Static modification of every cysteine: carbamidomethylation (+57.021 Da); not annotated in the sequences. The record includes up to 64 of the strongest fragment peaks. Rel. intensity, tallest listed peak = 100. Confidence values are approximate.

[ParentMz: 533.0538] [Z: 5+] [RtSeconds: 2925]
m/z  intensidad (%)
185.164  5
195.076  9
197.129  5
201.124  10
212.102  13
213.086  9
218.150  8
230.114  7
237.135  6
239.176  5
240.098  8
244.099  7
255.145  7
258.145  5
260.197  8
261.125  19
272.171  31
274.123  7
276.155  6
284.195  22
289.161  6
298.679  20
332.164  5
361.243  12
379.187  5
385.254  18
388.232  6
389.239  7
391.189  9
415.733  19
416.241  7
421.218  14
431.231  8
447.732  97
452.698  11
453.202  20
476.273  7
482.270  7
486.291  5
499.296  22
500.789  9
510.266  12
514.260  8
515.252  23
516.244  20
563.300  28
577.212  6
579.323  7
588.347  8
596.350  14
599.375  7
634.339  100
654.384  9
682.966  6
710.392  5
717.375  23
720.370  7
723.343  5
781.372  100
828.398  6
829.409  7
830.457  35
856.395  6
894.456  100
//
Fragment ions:
579.323 → y4
781.372 → y6
391.189 → y6^2
894.456 → y7
447.732 → y7^2
201.124 → b2
258.145 → b3
515.252 → b5
Peptide matches:
1. SLGEQMGIKENDAACYIDSFK[Acetyl]SR - tentative
Measured neutral mass: 2660.233 Da

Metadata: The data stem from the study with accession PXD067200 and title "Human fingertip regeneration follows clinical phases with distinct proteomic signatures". Source organism: Homo sapiens. Experimental condition: material: wound fluid; clinical group: fingertip amputation wound; treatment: silicone finger cap. The digest was prepared with trypsin. Data acquired on Q Exactive HF.